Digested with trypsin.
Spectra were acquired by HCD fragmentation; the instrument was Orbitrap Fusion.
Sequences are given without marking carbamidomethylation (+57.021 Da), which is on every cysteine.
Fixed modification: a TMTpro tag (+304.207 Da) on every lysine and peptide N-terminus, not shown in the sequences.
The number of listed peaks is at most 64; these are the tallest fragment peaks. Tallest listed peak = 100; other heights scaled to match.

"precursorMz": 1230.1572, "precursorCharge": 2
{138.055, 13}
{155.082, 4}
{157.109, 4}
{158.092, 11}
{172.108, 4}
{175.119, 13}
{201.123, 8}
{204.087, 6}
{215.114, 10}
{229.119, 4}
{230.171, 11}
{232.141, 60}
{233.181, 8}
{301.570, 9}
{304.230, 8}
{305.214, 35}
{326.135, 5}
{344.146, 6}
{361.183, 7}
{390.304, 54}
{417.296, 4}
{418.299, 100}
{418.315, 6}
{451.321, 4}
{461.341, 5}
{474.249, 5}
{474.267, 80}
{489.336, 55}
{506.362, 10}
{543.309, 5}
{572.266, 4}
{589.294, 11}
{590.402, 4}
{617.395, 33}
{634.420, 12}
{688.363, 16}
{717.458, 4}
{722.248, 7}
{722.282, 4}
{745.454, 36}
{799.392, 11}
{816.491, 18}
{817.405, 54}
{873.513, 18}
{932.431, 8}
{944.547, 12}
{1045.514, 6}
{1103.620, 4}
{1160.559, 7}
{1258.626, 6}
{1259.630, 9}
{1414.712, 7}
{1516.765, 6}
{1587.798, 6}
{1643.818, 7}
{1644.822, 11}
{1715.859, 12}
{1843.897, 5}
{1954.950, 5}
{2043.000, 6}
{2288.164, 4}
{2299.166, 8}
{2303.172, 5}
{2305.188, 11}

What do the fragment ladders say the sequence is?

The precursor sits at m/z 1230.1572 with charge 2+, so the neutral mass is 2458.300 Da.

y ladder from the C-terminus, baseline water + proton = 19.018:
y1 175.119: +156.101 = R
y2 232.141: +57.022 = G
y3 361.183: +129.042 = E
y4 474.267: +113.084 = L/I
y5 589.294: +115.027 = D
y6 688.363: +99.069 = V
y7 817.405: +129.042 = E
y8 932.431: +115.026 = D
y9 1045.514: +113.083 = L/I
y11 1258.626: +213.112 = possibly G + R, or N + V (order not shown)
y ion 1414.712: +156.086 = possibly R, or G + V (order not shown)
y ion 1643.818: +229.106 = possibly Q + T (order not shown)
End of the y ladder to MH+: 815.49 = a gap that this step does not resolve

Reading from the N-terminal end, the b series starts at a proton (1.007):
b1 418.299: +417.292 = L/I with the terminal +304.21
b2 489.336: +71.037 = A
b3 617.395: +128.059 = Q
b4 745.454: +128.059 = Q
b5 816.491: +71.037 = A
b6 873.513: +57.022 = G
b7 944.547: +71.034 = A

Given the precursor mass, the b ion at 944.547 and the y ion at 1414.712 break bonds that are 101.06 apart: T

So far the sequence reads LAQQAGAT[156.086 Da][213.112 Da]LDEVDLEGR, with masses in place of the unread parts. Read L as L or I.

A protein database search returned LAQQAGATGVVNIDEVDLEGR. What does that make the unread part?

- GV: calculated 156.090, observed 156.086
- VN: calculated 213.111, observed 213.112
The whole peptide comes to 2458.299 Da, against 2458.300 measured.

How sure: confident, 99%
Annotated peaks: 157.11 is y1-H2O | 158.09 is y1-NH3 | 175.12 is y1 | 201.12 is internal ID-CO | 215.11 is y2-NH3 | 229.12 is internal ID | 232.14 is y2 | 305.21 is cleaved tag | 326.14 is internal DEV-H2O | 344.15 is internal DEV | 361.18 is y3 | 390.30 is a1 | 418.30 is b1 | 461.34 is a2 | 474.27 is y4 | 489.34 is b2 | 572.27 is y5-NH3 | 589.29 is y5 | 617.40 is b3 | 688.36 is y6 | 717.46 is a4 | 745.45 is b4 | 799.39 is y7-H2O | 816.49 is b5 | 817.41 is y7 | 873.51 is b6 | 932.43 is y8 | 944.55 is b7 | 1045.51 is y9 | 1258.63 is y11 | 1259.63 is y11+i | 1414.71 is y13 | 1643.82 is y16 | 1644.82 is y16+i